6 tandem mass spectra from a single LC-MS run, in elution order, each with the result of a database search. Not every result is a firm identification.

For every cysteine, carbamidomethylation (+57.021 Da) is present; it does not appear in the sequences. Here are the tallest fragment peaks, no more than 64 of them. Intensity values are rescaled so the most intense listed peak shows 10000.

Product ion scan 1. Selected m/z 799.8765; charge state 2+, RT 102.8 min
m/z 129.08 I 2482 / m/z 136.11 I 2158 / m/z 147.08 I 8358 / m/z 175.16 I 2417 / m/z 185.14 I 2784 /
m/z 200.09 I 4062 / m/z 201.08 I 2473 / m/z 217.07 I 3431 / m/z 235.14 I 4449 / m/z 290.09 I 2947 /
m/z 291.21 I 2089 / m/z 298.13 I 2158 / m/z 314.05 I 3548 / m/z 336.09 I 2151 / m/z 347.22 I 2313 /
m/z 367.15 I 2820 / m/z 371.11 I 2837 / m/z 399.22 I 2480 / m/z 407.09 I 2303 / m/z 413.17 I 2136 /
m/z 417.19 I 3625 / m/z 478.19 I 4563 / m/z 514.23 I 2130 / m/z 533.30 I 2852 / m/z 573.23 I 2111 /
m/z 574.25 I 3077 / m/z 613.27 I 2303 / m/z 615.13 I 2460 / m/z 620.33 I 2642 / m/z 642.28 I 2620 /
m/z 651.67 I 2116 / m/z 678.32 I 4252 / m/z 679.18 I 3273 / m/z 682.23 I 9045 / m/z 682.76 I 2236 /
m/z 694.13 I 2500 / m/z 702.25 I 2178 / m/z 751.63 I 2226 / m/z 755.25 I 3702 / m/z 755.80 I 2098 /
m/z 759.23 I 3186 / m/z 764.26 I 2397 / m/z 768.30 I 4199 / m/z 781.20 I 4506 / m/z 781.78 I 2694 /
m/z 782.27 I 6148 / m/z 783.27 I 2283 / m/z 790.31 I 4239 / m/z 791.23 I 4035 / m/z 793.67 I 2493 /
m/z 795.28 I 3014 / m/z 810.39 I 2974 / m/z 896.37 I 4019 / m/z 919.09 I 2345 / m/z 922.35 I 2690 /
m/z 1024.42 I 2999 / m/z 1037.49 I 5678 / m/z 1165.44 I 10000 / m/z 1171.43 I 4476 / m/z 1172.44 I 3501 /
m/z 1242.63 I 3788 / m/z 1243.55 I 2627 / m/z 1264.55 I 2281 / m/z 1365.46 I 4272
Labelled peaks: 175.16 (y1); 200.09 (b2); 314.05 (b3); 399.22 (a4); 533.30 (y4); 574.25 (b5); 702.25 (b6); 764.26 (y12^2); 790.31 (prec-18^2); 896.37 (y7); 1024.42 (y8); 1171.43 (y9); 1172.44 (y9+i)
Proposed peptide: AQNIM(+15.99)QSFENPFR selected as M+1
Est. probability: 99%
Also possible: nothing close
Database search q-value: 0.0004

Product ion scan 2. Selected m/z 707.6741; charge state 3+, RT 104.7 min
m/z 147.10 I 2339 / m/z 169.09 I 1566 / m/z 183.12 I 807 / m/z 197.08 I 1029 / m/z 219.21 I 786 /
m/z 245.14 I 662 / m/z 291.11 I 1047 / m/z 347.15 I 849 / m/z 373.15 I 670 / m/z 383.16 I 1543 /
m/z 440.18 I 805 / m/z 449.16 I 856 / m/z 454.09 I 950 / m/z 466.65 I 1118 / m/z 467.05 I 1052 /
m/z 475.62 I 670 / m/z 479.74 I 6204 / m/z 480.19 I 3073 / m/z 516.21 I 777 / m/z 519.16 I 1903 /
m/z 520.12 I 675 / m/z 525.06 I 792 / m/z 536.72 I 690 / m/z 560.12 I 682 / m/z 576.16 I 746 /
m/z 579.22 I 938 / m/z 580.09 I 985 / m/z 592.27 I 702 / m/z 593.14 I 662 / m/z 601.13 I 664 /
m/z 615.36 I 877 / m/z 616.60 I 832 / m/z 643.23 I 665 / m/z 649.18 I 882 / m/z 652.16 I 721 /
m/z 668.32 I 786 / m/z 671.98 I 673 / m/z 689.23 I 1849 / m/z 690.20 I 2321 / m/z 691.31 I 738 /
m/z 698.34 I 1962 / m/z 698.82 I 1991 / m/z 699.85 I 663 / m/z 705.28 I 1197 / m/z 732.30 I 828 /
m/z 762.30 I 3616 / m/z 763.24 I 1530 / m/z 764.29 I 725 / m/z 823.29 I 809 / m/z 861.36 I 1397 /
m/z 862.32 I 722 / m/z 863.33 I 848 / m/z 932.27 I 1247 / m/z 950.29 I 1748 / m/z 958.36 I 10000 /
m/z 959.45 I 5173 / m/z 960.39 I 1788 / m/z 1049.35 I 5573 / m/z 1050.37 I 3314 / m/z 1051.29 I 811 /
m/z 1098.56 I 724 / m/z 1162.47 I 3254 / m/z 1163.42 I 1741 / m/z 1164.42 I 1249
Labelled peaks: 147.10 (y1); 373.15 (b3); 475.62 (b8^2); 479.74 (y9^2); 516.21 (b9-18^2); 519.16 (y4); 520.12 (y4+i); 525.06 (b9^2); 536.72 (y10^2); 705.28 (y6); 732.30 (b6); 762.30 (y7); 763.24 (y7+i); 861.36 (y8); 862.32 (y8+i); 863.33 (b7); 932.27 (b8-18); 950.29 (b8); 958.36 (y9); 959.45 (y9+i); 1049.35 (b9); 1050.37 (b9+i); 1162.47 (b10); 1163.42 (b10+i)
Proposed peptide: KDEPM(+15.99)DMSVIPVGGEPFQK selected as M+1
Est. probability: 65%
Also possible: KDEPMDM(+15.99)SVIPVGGEPFQK selected as M+1 (30%)
Too few site-determining ions to place the modification firmly.

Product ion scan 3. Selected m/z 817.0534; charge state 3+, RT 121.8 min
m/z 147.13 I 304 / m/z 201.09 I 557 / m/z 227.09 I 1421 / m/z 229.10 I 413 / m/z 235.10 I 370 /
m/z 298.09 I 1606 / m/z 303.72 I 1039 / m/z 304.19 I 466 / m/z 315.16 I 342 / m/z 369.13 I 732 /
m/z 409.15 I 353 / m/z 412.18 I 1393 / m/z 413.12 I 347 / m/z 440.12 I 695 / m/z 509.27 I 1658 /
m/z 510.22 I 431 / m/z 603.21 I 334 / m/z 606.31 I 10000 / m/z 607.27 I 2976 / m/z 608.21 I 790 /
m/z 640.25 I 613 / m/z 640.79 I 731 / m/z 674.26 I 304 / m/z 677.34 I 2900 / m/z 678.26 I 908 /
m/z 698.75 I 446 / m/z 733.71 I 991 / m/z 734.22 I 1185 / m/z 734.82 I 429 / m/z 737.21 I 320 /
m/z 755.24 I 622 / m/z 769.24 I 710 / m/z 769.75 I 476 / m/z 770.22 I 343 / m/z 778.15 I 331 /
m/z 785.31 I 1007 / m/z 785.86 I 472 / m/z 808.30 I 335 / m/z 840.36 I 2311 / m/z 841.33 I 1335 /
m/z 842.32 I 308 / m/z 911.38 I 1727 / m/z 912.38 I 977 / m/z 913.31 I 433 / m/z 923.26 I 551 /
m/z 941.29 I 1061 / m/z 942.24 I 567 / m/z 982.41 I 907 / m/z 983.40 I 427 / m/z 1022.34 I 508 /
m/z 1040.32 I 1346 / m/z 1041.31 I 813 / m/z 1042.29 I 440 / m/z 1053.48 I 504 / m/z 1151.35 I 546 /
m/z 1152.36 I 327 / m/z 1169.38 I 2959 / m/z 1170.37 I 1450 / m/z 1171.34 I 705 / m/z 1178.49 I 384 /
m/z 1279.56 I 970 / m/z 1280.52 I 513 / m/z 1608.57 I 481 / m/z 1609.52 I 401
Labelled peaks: 147.13 (y1); 229.10 (b2); 298.09 (y3-17); 303.72 (y6^2); 315.16 (y3); 412.18 (y4); 413.12 (y4+i); 509.27 (y5); 510.22 (y5+i); 606.31 (y6); 607.27 (y6+i); 608.21 (b5); 640.79 (y13^2); 677.34 (y7); 678.26 (y7+i); 734.22 (b12^2); 737.21 (b6-18); 755.24 (b6); 769.24 (b13^2); 840.36 (y8); 841.33 (y8+i); 911.38 (y9); 912.38 (y9+i); 923.26 (b7-18); 941.29 (b7); 942.24 (b7+i); 982.41 (y10); 983.40 (y10+i); 1022.34 (b8-18); 1040.32 (b8); 1041.31 (b8+i); 1053.48 (y11); 1169.38 (b9); 1170.37 (b9+i); 1279.56 (y13); 1280.52 (y13+i); 1608.57 (b14); 1609.52 (b14+i)
Proposed peptide: EVYTDM(+15.99)WVEPEAAAYAPPPPAK selected as M+1
Est. probability: 99%
Also possible: nothing close
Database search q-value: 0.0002

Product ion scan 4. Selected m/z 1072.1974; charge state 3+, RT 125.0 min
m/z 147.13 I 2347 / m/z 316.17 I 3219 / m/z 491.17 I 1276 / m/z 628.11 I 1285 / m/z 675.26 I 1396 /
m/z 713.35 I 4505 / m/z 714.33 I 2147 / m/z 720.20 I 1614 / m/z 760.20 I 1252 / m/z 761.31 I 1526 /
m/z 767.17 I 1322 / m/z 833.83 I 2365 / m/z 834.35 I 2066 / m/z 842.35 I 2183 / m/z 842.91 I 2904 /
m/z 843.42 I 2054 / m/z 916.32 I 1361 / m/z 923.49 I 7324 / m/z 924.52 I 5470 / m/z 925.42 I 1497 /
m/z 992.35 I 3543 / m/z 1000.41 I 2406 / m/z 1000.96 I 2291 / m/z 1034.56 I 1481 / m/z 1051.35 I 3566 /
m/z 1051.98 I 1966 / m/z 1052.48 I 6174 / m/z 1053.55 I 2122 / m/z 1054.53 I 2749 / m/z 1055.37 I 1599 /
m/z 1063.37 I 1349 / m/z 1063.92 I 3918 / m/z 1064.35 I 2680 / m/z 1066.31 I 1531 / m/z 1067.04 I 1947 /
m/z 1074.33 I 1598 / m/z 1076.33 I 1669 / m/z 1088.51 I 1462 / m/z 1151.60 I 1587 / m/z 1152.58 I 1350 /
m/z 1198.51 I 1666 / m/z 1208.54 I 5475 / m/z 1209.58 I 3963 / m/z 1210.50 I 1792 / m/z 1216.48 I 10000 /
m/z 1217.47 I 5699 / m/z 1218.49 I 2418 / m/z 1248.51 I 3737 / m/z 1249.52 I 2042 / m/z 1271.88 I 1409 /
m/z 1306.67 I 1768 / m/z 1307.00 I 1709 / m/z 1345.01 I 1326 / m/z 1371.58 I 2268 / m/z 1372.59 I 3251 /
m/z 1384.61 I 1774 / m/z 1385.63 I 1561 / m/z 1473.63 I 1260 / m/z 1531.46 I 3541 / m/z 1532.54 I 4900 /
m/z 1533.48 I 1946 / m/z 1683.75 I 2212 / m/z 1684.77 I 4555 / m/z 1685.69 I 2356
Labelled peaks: 147.13 (y1); 713.35 (y6); 714.33 (y6+i); 833.83 (y15-17^2 or y15-18^2); 842.91 (y15^2); 916.32 (y16^2); 923.49 (y8); 924.52 (y8+i); 1000.41 (y18^2); 1034.56 (y9-18); 1052.48 (y9); 1053.55 (y9+i); 1064.35 (y19^2); 1066.31 (prec-18^3); 1151.60 (y10); 1152.58 (y10+i); 1198.51 (b12-18); 1208.54 (y11); 1209.58 (y11+i); 1216.48 (b12); 1217.47 (b12+i); 1371.58 (y12); 1384.61 (b14); 1385.63 (b14+i); 1683.75 (y15)
Proposed peptide: KDEGLTN(+0.98)GGTLEPAM(+15.99)PNTYGVEPLPQEVLK
Est. probability: 70%
Also possible: anything else (30%)

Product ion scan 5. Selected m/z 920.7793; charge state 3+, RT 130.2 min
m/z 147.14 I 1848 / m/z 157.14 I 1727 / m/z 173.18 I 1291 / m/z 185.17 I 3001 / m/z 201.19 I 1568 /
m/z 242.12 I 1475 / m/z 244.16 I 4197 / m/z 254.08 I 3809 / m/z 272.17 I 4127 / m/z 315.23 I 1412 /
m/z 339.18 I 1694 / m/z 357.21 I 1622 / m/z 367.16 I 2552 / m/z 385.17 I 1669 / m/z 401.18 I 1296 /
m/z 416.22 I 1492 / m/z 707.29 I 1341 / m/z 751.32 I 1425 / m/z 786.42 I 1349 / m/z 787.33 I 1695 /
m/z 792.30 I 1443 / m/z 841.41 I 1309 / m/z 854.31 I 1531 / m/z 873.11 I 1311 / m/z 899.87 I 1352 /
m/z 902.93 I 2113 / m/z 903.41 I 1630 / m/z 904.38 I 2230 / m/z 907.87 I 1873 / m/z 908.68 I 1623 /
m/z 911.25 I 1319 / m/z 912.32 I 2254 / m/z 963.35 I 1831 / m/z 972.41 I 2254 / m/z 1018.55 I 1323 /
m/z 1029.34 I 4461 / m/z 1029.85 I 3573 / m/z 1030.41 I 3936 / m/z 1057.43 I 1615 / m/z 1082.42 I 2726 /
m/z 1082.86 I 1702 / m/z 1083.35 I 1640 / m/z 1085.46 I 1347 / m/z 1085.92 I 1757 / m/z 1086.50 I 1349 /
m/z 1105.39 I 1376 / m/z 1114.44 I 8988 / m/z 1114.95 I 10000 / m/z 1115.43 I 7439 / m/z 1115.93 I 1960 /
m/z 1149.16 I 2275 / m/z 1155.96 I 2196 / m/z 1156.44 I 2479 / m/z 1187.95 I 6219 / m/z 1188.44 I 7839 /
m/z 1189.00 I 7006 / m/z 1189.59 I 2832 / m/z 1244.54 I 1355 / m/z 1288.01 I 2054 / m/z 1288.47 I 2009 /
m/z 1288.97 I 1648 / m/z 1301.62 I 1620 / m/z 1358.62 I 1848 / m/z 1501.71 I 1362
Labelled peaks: 147.14 (y1); 157.14 (a2); 185.17 (b2); 244.16 (y2); 254.08 (b3-18); 272.17 (b3); 315.23 (y3); 357.21 (a4); 367.16 (b4-18); 385.17 (b4); 416.22 (y4); 707.29 (y6); 854.31 (y7); 907.87 (y16^2); 972.41 (y17^2); 1029.34 (y18^2); 1085.92 (y19^2); 1114.95 (y20^2); 1188.44 (y21^2); 1244.54 (y10 or y22^2); 1288.01 (y23^2); 1301.62 (y11)
Proposed peptide: LASLFGLDQATM(+15.99)GHGNEFFQYTAPK selected as M+1
Est. probability: 98%
Also possible: nothing close
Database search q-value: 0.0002

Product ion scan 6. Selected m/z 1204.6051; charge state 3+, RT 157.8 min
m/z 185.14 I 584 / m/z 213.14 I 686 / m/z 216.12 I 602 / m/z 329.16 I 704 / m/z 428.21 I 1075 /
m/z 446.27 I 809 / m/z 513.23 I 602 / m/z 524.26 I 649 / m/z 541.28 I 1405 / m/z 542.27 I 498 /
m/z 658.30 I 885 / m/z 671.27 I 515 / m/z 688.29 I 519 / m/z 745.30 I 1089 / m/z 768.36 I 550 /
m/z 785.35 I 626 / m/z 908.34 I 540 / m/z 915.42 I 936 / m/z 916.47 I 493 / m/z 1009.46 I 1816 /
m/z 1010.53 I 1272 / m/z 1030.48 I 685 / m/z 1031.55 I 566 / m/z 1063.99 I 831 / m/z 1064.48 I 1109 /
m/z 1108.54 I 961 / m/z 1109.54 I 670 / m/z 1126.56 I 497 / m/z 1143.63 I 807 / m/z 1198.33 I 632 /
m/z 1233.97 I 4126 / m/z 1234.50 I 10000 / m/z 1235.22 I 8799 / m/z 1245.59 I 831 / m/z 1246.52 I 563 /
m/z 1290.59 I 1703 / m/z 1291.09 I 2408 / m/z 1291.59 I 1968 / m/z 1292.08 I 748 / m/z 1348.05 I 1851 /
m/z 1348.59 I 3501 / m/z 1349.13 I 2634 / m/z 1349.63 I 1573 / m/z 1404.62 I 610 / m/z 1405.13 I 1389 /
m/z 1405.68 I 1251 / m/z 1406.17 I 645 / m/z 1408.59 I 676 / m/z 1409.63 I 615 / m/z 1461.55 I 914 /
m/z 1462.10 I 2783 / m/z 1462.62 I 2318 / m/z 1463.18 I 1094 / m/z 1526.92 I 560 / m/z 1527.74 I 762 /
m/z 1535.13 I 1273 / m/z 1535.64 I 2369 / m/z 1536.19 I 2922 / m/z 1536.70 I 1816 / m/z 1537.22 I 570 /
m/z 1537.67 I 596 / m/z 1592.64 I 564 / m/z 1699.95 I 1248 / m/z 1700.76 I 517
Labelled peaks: 185.14 (a2); 213.14 (b2); 428.21 (b4); 446.27 (y4); 513.23 (a5); 524.26 (b5-17); 541.28 (b5); 542.27 (b5+i); 658.30 (y6); 671.27 (b6-17); 688.29 (b6); 745.30 (y7); 785.35 (b7-17); 908.34 (y8); 915.42 (b8); 916.47 (b8+i); 1009.46 (y9); 1010.53 (y9+i); 1030.48 (b9); 1031.55 (b9+i); 1064.48 (y17^2); 1108.54 (y10); 1109.54 (y10+i); 1126.56 (b10-17); 1143.63 (b10); 1234.50 (y20^2); 1245.59 (y11); 1246.52 (y11+i); 1291.09 (y21^2); 1348.59 (y22^2); 1405.13 (y23^2); 1408.59 (y12); 1409.63 (y12+i); 1462.10 (y24^2); 1535.64 (y25^2); 1536.70 (y13)
Proposed peptide: LVTNLFNLDLPQDWQLYQYHVTYSPDLASR selected as M+2
Est. probability: 40%
Also possible: LVTNLFNLDLPQDWQLYQ(+0.98)YHVTYSPDLASR selected as M+1 (20%); LVTNLFNLDLPQ(+0.98)DWQLYQYHVTYSPDLASR selected as M+1 (15%); LVTNLFNLDLPQDWQ(+0.98)LYQYHVTYSPDLASR selected as M+1 (15%)
A deamidated peptide is hard to tell from a heavier isotope of the unmodified one.

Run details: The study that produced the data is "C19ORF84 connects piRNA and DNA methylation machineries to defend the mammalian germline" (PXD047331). The origin of the sample is Mus musculus. The study examines how the piRNA pathway directs DNA methylation of young transposons in the male mouse germline, identifying C19ORF84 as a partner of SPOCD1 that links it to the de novo methylation machinery. Immunoprecipitation-mass spectrometry of tagged germline proteins was used to define interactors; this run is an HA-tagged DNMT3L pull-down. Proteins were cut into peptides with trypsin. Which instrument and fragmentation? Orbitrap Fusion Lumos and HCD. Fragment m/z values are accurate only to about 0.5.